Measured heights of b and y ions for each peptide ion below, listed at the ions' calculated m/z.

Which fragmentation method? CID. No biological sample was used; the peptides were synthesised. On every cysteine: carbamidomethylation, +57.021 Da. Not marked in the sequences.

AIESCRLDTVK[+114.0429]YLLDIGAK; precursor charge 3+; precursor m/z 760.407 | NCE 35
275.17:1300 y3
308.69:200 y6^2+
314.17:500 b3
359.17:300 b6^2+
365.23:100 y7^2+
388.26:4099 y4
401.20:300 b4
446.76:300 y8^2+
473.23:200 b8^2+
503.28:3200 y5
523.75:800 b9^2+
561.23:400 b5
567.83:5400 y9^2+
573.28:300 b10^2+
616.37:4399 y6
617.36:1800 y10^2+
667.89:3501 y11^2+
694.35:3798 b11^2+
717.33:1400 b6
725.40:1600 y12^2+
729.45:6098 y7
775.89:500 b12^2+
781.94:500 y13^2+
830.42:1999 b7
832.43:1600 b13^2+
859.99:1300 y14^2+
888.97:1000 b14^2+
892.51:9999 y8
940.01:1000 y15^2+
945.45:3899 b8
946.48:4099 b15^2+
983.52:7001 y16^2+
1003.02:2099 b16^2+
1031.54:1000 b17^2+
1046.49:1899 b9
1048.05:5698 y17^2+
1067.05:1200 b18^2+
1104.59:300 y18^2+
1134.65:2500 y9
1145.56:7797 b10
1233.72:200 y10
1334.77:200 y11
1387.70:200 b11

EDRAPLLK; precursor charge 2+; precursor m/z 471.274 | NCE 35
147.11:1700 y1
260.20:1700 y2
271.19:100 y5^2+
285.14:300 b5^2+
341.68:300 b6^2+
349.24:5898 y6^2+
373.28:300 y3
398.22:800 b7^2+
401.18:800 b3
406.75:8197 y7^2+
541.37:700 y5
569.27:300 b5
682.35:5497 b6
697.47:300 y6
795.44:9999 b7
812.50:300 y7

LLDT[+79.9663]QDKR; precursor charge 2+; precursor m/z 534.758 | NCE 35
175.12:1999 y1
227.18:1500 b2
303.21:9999 y2
342.20:1100 b3
364.16:800 y5^2+
418.24:900 y3
421.67:2600 y6^2+
447.70:200 b7^2+
478.22:2600 y7^2+
523.22:900 b4
546.30:1500 y4
651.27:400 b5
727.31:800 y5
766.30:6298 b6
842.34:1800 y6
894.40:700 b7

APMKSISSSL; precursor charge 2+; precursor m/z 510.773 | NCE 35
169.10:400 b2
219.13:1700 y2
300.14:300 b3
306.17:400 y3
358.19:200 b7^2+
393.20:1200 y4
401.71:100 b8^2+
426.73:600 y8^2+
428.23:800 b4
445.23:1400 b9^2+
475.25:9999 y9^2+
593.31:600 y6
628.35:2400 b6
715.38:1600 b7
721.41:1400 y7
802.41:2099 b8
852.45:2099 y8
889.44:1899 b9
949.50:200 y9

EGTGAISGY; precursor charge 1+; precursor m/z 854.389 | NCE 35
326.13:755 y3
416.18:1321 b5
439.22:2641 y4
510.26:755 y5
529.26:4716 b6
567.28:1887 y6
616.29:2452 b7
668.33:1510 y7
673.32:9999 b8
725.35:566 y8

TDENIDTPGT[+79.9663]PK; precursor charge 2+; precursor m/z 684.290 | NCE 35
217.08:500 b2
244.17:900 y2
340.65:100 y6^2+
346.12:700 b3
398.17:300 y7^2+
425.18:600 y3
454.71:300 y8^2+
460.17:1500 b4
482.20:800 y4
573.25:4399 b5
576.25:1400 y10^2+
579.25:7001 y5
633.77:400 y11^2+
789.33:1999 b7
795.33:9999 y7
908.41:1400 y8
943.40:200 b9
1022.46:1300 y9
1124.41:200 b10
1151.50:500 y10
1221.47:300 b11

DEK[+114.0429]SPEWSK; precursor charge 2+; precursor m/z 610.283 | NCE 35
234.14:800 y2
245.08:300 b2
420.22:1700 y3
487.21:5600 b3
488.25:8197 y7^2+
549.27:500 y4
552.77:4499 y8^2+
574.25:2400 b4
646.32:6498 y5
733.35:9999 y6
800.34:700 b6
975.49:1100 y7
986.42:900 b7
1073.45:400 b8

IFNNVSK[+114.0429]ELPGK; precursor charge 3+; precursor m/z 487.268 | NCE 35
204.13:200 y2
261.16:1000 b2
301.19:2800 y3
375.20:100 b3
393.23:900 y6^2+
414.27:800 y4
436.75:1899 y7^2+
459.25:400 b7^2+
523.77:200 b8^2+
543.31:1700 y5
580.31:300 b9^2+
588.31:1000 b5
600.32:9999 y10^2+
628.84:800 b10^2+
657.35:200 b11^2+
673.86:4699 y11^2+
785.45:300 y6
872.48:600 y7
971.55:100 y8
1046.53:400 b8

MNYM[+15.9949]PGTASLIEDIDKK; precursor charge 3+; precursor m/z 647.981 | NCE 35
246.09:1000 b2
275.21:600 y2
409.15:800 b3
503.32:200 y4
556.19:1300 b4
566.32:1300 y10^2+
616.84:300 y11^2+
618.35:300 y5
693.88:5000 y13^2+
747.39:300 y6
767.40:3401 y14^2+
811.31:100 b7
848.93:9999 y15^2+
860.47:200 y7
882.35:100 b8
898.42:200 b16^2+
905.95:4199 y16^2+
1082.46:100 b10
1386.75:100 y13

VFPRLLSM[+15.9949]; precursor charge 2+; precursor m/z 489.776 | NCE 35
166.05:400 y1
247.14:3100 b2
253.09:1600 y2
366.71:6601 y6^2+
407.25:100 b7^2+
440.24:500 y7^2+
613.38:200 b5
635.35:100 y5
726.47:2199 b6
732.41:9999 y6
813.50:600 b7